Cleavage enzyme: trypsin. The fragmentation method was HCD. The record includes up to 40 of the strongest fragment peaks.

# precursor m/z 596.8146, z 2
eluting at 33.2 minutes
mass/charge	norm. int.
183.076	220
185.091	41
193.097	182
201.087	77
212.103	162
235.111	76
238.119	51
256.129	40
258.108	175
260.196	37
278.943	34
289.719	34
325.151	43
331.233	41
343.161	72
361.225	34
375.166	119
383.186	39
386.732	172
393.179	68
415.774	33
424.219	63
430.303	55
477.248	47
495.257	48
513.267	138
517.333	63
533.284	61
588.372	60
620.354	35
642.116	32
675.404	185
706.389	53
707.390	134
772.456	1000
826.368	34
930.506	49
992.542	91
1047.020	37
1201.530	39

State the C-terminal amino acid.
Lysine, written K.

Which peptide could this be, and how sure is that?
EAGYPSASVALK
Assignment confidence: 99%

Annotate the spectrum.
b2-18 (183.076); int(PS) (185.091); b2 (201.087); int(PSA-18) (238.119); int(PSA) (256.129); b3 (258.108); y2 (260.196); y3 (331.233); int(PSAS) (343.161); y8(2+) (386.732); y4 (430.303); int(PSASVA) (513.267); y5 (517.333); y6 (588.372); y7 (675.404); y8 (772.456); y10 (992.542)

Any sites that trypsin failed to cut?
Missed cleavages: none.

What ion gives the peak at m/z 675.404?
Peak at m/z 675.404, assigned y7: the last 7 residues (SASVALK), charge 1+.

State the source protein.
CBS domain protein (CT2000, Q8KAZ8), residues 41 to 52.

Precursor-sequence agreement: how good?
+0.9 ppm, based on a calculated m/z of 596.8141.